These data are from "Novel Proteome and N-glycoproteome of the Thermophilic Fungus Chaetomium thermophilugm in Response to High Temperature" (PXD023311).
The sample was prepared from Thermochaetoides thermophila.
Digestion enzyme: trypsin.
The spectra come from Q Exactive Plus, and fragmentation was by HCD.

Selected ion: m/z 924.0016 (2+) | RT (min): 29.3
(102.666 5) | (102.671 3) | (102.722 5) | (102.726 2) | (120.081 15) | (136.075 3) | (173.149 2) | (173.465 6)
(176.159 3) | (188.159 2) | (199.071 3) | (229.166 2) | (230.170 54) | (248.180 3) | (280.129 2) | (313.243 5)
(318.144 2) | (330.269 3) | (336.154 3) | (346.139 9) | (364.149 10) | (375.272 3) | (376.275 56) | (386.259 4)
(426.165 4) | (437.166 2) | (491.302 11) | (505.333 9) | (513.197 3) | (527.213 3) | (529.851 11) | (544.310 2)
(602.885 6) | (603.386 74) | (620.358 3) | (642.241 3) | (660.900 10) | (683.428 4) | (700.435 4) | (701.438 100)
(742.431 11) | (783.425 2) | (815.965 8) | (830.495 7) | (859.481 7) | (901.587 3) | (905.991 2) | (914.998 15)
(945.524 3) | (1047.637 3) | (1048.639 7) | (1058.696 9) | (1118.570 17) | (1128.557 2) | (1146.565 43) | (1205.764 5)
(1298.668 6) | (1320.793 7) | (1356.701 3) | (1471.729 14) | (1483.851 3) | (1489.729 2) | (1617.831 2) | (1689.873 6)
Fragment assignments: 120.081 F immonium; 136.075 Y immonium; 199.071 b2-18; 230.170 cleaved tag; 336.154 a3; 346.139 b3-18; 364.149 b3; 376.275 y1; 426.165 int(FYD); 491.302 y2; 505.333 int(FK[TMT6plex]); 513.197 int(SFYD); 527.213 b4; 529.851 y5^2+; 603.386 y6^2+; 620.358 int(DFK[TMT6plex]); 642.241 b5; 660.900 y7^2+; 683.428 y4-18; 701.438 y4; 742.431 y8^2+; 783.425 int(YDFK[TMT6plex]); 815.965 y9^2+; 859.481 y10^2+; 914.998 p-18^2+; 1058.696 y5; 1118.570 a7; 1128.557 b7-18; 1146.565 b7; 1205.764 y6; 1320.793 y7; 1356.701 b9; 1471.729 b10; 1483.851 y8
Matches:
1. [Acetyl]-SSFYDFK[TMT6plex]PLDK[TMT6plex], very strong, 99%
PTMs: acetylation on the N-terminus, a TMT 6/10/11-plex tag on K7 and a TMT 6/10/11-plex tag on K11 | Molecular formula: C82[13C]8H133N15[15N]2O24 | Theoretical neutral mass: 1845.9918 Da | Mass error: -1.7 ppm | Backbone bonds with an ion: 9 of 10 | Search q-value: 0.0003 | Organism: Chaetomium thermophilum | Precursor neutral mass: 1845.989 Da